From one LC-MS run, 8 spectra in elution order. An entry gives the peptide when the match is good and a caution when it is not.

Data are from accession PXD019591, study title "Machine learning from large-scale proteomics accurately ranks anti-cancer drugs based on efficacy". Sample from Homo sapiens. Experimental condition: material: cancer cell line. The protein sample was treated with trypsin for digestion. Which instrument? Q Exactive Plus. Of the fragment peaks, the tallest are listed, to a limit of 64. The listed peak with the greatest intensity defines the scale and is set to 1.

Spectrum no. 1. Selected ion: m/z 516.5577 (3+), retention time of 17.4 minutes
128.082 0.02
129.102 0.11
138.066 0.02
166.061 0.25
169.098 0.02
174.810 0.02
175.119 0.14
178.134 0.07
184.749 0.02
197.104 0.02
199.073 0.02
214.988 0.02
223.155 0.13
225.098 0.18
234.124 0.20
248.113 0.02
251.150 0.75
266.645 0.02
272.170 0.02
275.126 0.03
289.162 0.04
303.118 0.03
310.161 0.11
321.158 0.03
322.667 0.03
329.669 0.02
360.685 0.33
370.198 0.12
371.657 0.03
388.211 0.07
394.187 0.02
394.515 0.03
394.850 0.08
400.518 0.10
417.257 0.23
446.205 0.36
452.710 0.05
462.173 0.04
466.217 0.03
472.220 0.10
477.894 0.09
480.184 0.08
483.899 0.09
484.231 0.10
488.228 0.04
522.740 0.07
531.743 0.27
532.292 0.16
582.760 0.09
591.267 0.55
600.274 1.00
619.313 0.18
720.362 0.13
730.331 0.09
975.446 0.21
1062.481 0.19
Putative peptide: LHHSAS(+79.97)DTSDKNR
Conf.: 0.99
Assigned peaks:
175.12	y1
197.10	int(HS-CO)
223.16	a2
225.10	int(HS)
251.15	b2
266.65	y4(2+)
275.13	int(HH)
289.16	y2
310.16	y5(2+)
360.69	y6(2+)
370.20	b3-H2O
388.21	b3
417.26	y3
452.71	y8-H3PO4(2+)
483.90	precursor-H3PO4(3+)
484.23	precursor-H3PO4(3+) 13C
488.23	y9-H3PO4(2+)
531.74	y10-H3PO4(2+)
600.27	y11-H3PO4(2+)
619.31	y5
720.36	y6
730.33	b7-H3PO4
975.45	y9-H3PO4
1062.48	y10-H3PO4

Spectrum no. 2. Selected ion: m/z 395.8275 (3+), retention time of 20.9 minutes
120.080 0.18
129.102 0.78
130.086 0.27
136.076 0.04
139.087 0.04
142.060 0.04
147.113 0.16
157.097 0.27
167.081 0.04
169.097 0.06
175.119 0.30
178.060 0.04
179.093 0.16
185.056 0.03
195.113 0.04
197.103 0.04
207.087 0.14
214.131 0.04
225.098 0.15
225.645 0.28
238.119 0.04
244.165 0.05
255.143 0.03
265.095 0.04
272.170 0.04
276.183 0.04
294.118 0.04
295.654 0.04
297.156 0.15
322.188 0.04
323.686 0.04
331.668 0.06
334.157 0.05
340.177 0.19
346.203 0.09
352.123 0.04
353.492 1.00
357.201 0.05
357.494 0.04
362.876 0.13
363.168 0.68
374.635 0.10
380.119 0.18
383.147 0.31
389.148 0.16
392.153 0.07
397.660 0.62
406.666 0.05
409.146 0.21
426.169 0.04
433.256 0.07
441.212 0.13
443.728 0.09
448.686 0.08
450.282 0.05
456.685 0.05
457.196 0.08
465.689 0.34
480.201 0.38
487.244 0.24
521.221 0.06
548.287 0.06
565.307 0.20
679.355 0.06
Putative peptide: S(+79.97)HSDNDRFK
Conf.: 0.60
Alternative assignments: SHS(+79.97)DNDRFK (prob. 0.40)
Assigned peaks, assuming the first:
120.08	imm(F)
129.10	y1-H2O
130.09	y1-NH3
147.11	y1
207.09	b2-H3PO4
225.65	y3(2+)
294.12	b3-H3PO4
331.67	y5-NH3(2+)
340.18	y5(2+)
363.17	precursor-H3PO4(3+)
397.66	b7-H3PO4(2+)
409.15	b4-H3PO4
433.26	y3-NH3
441.21	y7(2+)
450.28	y3
548.29	y4-NH3
565.31	y4
679.36	y5

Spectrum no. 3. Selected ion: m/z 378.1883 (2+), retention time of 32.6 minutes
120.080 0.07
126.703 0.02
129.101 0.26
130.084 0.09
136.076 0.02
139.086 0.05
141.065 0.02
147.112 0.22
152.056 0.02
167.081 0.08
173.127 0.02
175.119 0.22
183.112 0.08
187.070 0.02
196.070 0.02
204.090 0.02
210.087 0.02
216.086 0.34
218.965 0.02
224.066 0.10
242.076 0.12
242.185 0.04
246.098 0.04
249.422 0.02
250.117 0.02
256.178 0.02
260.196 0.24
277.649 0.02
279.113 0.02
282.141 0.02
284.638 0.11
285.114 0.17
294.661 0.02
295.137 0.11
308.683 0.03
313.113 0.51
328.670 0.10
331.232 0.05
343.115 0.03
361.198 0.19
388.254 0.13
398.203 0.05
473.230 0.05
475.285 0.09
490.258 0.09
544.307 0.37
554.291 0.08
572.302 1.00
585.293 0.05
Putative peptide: LS(+79.97)SGALK
Conf.: 0.99
Assigned peaks:
129.10	y1-H2O
130.08	y1-NH3
147.11	y1
183.11	b2-H3PO4
242.19	y2-H2O
260.20	y2
331.23	y3
388.25	y4
398.20	b5-H3PO4
475.29	y5
544.31	y6-H3PO4

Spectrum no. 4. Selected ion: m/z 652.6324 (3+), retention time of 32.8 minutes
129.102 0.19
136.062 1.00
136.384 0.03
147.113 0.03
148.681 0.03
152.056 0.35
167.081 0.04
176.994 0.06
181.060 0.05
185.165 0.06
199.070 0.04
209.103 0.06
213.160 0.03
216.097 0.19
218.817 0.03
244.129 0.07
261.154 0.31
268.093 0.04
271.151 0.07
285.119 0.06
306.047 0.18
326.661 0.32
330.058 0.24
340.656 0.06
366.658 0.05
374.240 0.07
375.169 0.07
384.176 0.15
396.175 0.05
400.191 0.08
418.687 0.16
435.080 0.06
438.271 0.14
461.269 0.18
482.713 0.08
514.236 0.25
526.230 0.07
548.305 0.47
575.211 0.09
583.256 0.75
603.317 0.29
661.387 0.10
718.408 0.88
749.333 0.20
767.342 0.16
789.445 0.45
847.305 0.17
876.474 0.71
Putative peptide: NRENS(+79.97)PSSQSAGLSSINK
Conf.: 0.99
Assigned peaks:
129.10	y1-H2O
147.11	y1
216.10	int(SQ)
244.13	y2-NH3
261.15	y2
271.15	b2
340.66	b6-H3PO4(2+)
374.24	y3
384.18	b7-H3PO4(2+)
400.19	b3
461.27	y4
514.24	b4
548.31	y5
575.21	b10-H2O(2+)
583.26	b5-H3PO4
661.39	y6
718.41	y7
767.34	b7-H3PO4
789.45	y8
847.31	b7-H2O
876.47	y9

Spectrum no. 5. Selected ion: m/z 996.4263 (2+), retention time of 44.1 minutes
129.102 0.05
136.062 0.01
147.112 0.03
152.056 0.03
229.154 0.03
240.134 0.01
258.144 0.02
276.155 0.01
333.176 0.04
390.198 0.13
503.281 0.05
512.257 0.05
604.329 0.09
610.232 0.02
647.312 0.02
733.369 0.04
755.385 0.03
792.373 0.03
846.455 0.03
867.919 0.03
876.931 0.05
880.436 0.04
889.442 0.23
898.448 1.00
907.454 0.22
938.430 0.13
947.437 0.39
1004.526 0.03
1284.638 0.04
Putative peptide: AS(+79.97)QSRPNS(+79.97)SALETLGGEK
Conf.: 0.60
Alternative assignments: ASQS(+79.97)RPNS(+79.97)SALETLGGEK (prob. 0.30); AS(+79.97)QSRPNSS(+79.97)ALETLGGEK (prob. 0.05)
Assigned peaks, assuming the first:
129.10	y1-H2O
147.11	y1
258.14	y2-H2O
276.16	y2
333.18	y3
390.20	y4
503.28	y5
512.26	b5-H3PO4
604.33	y6
610.23	b5
733.37	y7
846.46	y8
947.44	precursor-H3PO4(2+)
1004.53	y10
1284.64	y13-H3PO4

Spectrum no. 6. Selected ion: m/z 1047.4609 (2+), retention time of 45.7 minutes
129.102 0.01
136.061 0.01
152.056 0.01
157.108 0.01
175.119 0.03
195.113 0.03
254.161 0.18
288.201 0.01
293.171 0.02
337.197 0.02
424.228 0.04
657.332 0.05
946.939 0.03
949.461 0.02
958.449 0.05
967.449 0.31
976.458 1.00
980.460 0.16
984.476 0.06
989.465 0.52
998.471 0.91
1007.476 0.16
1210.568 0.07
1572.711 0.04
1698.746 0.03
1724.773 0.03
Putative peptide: RPT(+79.97)STSSSPETPEFSTFR
Conf.: 0.40
Alternative assignments: RPTS(+79.97)TSSSPETPEFSTFR (prob. 0.40); RPTSTSSS(+79.97)PETPEFSTFR (prob. 0.05); other (prob. 0.15)
Assigned peaks, assuming the first:
157.11	y1-H2O
175.12	y1
254.16	b2
337.20	b3-H3PO4
424.23	b4-H3PO4
657.33	y5
967.45	y8-NH3
984.48	y8
998.47	precursor-H3PO4(2+)
1210.57	y10
1572.71	y14

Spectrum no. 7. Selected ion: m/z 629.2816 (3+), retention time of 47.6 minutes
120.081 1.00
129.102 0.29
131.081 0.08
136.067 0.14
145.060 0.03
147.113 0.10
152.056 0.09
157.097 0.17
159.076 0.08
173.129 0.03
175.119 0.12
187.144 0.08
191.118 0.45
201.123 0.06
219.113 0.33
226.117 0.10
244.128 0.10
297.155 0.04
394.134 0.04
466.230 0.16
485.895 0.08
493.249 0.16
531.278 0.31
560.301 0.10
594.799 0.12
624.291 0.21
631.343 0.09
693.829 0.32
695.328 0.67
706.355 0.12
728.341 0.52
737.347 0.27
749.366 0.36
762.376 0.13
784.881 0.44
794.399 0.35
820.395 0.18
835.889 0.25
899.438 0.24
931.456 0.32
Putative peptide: VGSASS(+79.97)EGSIHVAMGNFR
Conf.: 0.95
Assigned peaks:
120.08	imm(F)
129.10	a2
131.08	int(SA-CO)
145.06	int(GS)
157.10	b2
159.08	int(SA)
173.13	int(SI-CO)
175.12	y1
201.12	int(SI)
226.12	b3-H2O
244.13	b3
297.16	b4-H2O
466.23	y8(2+)
493.25	y4
594.80	y11(2+)
624.29	y5
693.83	y13-H3PO4(2+)
695.33	y6
737.35	y14-H3PO4(2+)
794.40	y7
931.46	y8

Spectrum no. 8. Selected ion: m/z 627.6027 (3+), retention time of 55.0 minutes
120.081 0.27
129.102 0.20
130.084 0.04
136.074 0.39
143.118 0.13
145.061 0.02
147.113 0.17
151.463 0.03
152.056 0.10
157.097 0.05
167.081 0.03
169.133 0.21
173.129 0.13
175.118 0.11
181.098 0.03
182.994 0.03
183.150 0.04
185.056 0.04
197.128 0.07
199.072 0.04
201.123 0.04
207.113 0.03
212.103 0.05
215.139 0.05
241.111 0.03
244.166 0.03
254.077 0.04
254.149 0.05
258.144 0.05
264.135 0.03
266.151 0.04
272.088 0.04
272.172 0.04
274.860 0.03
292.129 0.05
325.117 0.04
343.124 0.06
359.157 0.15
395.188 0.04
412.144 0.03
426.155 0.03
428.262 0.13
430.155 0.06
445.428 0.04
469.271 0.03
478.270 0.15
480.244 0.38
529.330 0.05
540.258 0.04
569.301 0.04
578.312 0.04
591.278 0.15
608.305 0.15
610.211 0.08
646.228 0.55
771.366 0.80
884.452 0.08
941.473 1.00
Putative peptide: S(+79.97)DSASSEPVGIYQGFEK
Conf.: 0.60
Alternative assignments: SDS(+79.97)ASSEPVGIYQGFEK (prob. 0.15); SDSASS(+79.97)EPVGIYQGFEK (prob. 0.15); SDSAS(+79.97)SEPVGIYQGFEK (prob. 0.10)
Assigned peaks, assuming the first:
120.08	imm(F)
129.10	y1-H2O
130.08	y1-NH3
136.07	imm(Y)
147.11	y1
157.10	int(VG)
169.13	int(PV-CO)
185.06	b2-H3PO4
197.13	int(PV)
254.15	int(PVG)
258.14	y2-H2O
264.14	int(YQ-CO)
272.09	b3-H3PO4
292.13	int(YQ)
343.12	b4-H3PO4
430.16	b5-H3PO4
480.24	y4
569.30	y10(2+)
591.28	y5-NH3
608.31	y5
646.23	b7-H3PO4
771.37	y6
884.45	y7
941.47	y8